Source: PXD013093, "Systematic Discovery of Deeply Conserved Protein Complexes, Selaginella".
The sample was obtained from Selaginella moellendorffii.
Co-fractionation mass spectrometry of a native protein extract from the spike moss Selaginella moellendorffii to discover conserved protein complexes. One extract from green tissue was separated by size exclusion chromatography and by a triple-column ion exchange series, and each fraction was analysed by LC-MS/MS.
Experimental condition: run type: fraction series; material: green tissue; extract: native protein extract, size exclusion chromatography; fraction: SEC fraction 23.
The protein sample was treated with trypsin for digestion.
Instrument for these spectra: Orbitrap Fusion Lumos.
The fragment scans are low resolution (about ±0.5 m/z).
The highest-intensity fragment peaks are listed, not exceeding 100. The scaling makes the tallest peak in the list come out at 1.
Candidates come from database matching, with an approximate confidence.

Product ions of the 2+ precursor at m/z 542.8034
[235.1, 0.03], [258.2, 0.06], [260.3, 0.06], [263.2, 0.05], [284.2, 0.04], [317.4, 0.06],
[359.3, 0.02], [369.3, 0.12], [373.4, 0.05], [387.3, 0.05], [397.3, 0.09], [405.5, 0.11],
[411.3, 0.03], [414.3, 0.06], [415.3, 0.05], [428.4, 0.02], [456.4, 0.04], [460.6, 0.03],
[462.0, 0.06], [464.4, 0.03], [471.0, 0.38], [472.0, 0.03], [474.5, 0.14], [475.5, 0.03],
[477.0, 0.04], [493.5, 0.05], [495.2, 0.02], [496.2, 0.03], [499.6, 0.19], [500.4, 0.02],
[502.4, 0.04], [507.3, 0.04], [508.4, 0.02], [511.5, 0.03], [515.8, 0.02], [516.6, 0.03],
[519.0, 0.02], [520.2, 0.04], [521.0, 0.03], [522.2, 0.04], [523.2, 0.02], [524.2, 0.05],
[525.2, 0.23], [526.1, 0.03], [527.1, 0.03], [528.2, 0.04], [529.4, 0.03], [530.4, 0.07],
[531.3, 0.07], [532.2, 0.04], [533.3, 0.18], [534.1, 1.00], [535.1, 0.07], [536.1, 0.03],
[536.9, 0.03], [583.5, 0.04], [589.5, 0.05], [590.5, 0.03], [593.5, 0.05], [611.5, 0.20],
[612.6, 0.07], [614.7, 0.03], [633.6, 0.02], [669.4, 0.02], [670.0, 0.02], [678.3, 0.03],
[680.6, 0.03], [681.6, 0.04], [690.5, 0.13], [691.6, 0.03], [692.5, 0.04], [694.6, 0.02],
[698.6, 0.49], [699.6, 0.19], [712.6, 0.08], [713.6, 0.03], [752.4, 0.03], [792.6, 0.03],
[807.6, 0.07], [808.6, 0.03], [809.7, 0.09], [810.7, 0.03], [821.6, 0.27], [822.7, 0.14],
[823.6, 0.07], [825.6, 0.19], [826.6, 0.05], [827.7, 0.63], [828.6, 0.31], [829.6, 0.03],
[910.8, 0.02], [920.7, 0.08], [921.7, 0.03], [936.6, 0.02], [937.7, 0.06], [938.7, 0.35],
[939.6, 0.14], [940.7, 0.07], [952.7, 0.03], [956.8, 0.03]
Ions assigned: 373.4 -> y3 +LLK, 474.5 -> y4 +T, 698.6 -> y6 +SH, 827.7 -> y7 +E, 471.0 -> y8^2+ +I, 499.6 -> y9^2+ +G, 387.3 -> b4, 712.6 -> b7 +SHT, 825.6 -> b8 +L, 938.7 -> b9 +L, 680.6 -> y6-H2O, 681.6 -> y6-NH3, 809.7 -> y7-H2O, 405.5 -> y7-H2O^2+, 369.3 -> b4-H2O, 456.4 -> b5-H2O, 694.6 -> b7-H2O, 807.6 -> b8-H2O, 920.7 -> b9-H2O, 611.5 -> y5 or b6, 534.1 -> p-H2O^2+, 475.5 -> y4 isotope, 699.6 -> y6 isotope, 713.6 -> b7 isotope, 808.6 -> b8-H2O isotope, 826.6 -> b8 isotope, 828.6 -> y7 isotope, 921.7 -> b9-H2O isotope, 939.6 -> b9 isotope
Match: SGIESHTLLK
Probability: 99%
Elemental formula: C47H81N13O16
Precursor mass error: -0.2 ppm
Share of listed intensity explained: 60%
Protein: Uncharacterized protein (SELMODRAFT_165154, D8QSU5)
Position in protein: 210-219
Precursor neutral mass: 1083.592 Da
Stretches of unproven order: S5-H6